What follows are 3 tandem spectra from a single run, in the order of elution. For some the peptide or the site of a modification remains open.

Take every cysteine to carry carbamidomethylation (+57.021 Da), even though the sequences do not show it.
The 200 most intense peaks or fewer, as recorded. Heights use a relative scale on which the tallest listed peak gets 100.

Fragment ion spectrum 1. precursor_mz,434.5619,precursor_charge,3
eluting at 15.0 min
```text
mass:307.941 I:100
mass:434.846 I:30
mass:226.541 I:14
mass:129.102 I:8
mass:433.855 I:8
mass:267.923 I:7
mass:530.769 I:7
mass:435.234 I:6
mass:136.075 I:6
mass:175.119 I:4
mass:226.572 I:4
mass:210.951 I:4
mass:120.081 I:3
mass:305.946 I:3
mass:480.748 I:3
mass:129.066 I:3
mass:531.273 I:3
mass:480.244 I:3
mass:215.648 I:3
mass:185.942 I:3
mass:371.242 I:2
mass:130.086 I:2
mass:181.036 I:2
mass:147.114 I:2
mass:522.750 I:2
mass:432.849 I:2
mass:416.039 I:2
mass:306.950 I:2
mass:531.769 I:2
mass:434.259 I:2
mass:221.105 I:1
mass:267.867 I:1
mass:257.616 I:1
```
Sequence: GALTGGYHDVRR 0.90
Fragment assignments:
175.119 → y1
215.648 → y3(2+)
480.244 → y8(2+)
530.769 → y9(2+)
129.066 → b2
136.075 → immonium Y
480.748 → y8(2+) 13C
531.273 → y9(2+) 13C

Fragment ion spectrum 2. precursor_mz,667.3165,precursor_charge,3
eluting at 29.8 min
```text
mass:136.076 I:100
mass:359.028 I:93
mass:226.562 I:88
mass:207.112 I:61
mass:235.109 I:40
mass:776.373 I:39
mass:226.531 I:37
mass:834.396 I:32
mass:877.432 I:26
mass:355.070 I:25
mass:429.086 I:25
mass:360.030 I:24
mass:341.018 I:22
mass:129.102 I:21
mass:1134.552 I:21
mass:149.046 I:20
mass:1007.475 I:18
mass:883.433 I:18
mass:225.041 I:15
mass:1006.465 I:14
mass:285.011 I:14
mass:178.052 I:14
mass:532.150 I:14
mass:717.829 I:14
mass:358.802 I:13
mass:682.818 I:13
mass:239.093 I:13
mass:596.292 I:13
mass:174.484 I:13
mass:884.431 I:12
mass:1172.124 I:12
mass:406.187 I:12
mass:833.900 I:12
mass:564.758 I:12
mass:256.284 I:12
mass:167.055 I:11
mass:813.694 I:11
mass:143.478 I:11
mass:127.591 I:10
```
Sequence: YAVDTQSTKETQELCAR 0.90
Fragment assignments:
406.187 → y3
776.373 → y6
877.432 → y7
1006.465 → y8
1134.552 → y9
833.900 → y14(2+)
883.433 → y15(2+)
235.109 → b2
207.112 → a2
136.076 → immonium Y

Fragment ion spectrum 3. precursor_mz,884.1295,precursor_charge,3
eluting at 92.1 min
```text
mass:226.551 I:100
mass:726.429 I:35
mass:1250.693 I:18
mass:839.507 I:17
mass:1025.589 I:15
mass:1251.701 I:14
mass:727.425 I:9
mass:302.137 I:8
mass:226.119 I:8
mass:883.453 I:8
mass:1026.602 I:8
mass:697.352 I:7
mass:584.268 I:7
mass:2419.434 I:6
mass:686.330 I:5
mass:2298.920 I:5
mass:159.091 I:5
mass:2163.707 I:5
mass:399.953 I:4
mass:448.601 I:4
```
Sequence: ATEATGALPAFQQNPQWLPVNIAGR 0.60
Fragment assignments:
726.429 → y7
839.507 → y8
1025.589 → y9
1250.693 → y11
302.137 → b3
584.268 → b7-H2O
697.352 → b8-H2O
226.119 → int(PQ)
686.330 → int(PAFQQN)
159.091 → immonium W
1251.701 → y11 13C

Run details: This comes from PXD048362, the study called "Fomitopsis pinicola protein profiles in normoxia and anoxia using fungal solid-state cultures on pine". The sample is from Fomitopsis pinicola. The proteins were cleaved with trypsin. MS/MS acquired on Orbitrap Exploris 480.